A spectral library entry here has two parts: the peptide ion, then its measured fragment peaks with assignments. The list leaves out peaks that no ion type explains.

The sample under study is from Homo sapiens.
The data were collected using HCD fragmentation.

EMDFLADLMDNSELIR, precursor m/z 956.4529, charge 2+
175.119, 21 [y1]; 358.108, 25 [b3-H2O]; 376.116, 20 [b3]; 731.406, 21 [y6]; 846.424, 28 [y7]; 977.470, 46 [y8];
1090.555, 34 [y9]; 1205.587, 52 [y10]; 1276.622, 100 [y11]; 1389.709, 32 [y12]
Chance of being right: 90%

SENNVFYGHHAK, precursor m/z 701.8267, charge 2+
110.072, 18 [imm. H]; 129.102, 53 [y1-H2O]; 147.113, 7 [y1]; 189.087, 24 [a2]; 209.103, 9 [HA internal]; 217.082, 30 [b2];
218.150, 7 [y2]; 229.094, 18 [NN internal]; 355.209, 22 [y3]; 428.141, 17 [b4-NH3]; 445.170, 21 [b4]; 544.237, 17 [b5];
549.295, 28 [y5]; 693.321, 24 [parent-NH3^2+]; 712.350, 38 [y6]; 859.419, 100 [y7]; 958.483, 23 [y8]; 1072.535, 9 [y9];
1186.570, 9 [y10]
Chance of being right: 99%